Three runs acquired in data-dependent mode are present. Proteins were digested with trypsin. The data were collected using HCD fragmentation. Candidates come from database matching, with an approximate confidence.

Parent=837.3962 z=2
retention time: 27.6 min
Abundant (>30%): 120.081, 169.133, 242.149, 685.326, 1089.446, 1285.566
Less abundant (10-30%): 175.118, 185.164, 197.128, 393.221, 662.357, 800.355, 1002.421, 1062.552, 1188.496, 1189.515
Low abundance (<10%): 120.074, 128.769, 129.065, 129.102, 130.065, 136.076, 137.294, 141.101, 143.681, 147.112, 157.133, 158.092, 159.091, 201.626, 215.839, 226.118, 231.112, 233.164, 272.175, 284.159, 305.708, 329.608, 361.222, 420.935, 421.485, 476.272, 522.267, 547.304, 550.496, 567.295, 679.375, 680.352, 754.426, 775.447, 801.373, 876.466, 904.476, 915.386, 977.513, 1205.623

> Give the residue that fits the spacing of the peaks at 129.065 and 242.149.
Delta = 113.084; match: leucine or isoleucine (L/I) (residue mass 113.084).

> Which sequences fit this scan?
  AGLFPVSSDDYEAFR, high, 99%

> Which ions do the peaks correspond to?
120.081 [immonium F], 129.065 [b2], 136.076 [immonium Y], 158.092 [y1-NH3], 169.133 [internal PV-CO], 175.118 [y1], 197.128 [internal PV], 242.149 [b3], 284.159 [internal PVS], 393.221 [y3], 522.267 [y4], 685.326 [y5], 800.355 [y6], 915.386 [y7], 1002.421 [y8], 1089.446 [y9], 1188.496 [y10], 1285.566 [y11]

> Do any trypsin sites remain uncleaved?
Zero missed sites.

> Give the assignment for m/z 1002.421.
For m/z 1002.421, the assignment is y8: the last 8 residues (SDDYEAFR), charge 1+.

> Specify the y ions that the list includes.
y1, y3, y4, y5, y6, y7, y8, y9, y10 and y11.

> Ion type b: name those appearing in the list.
b2 and b3.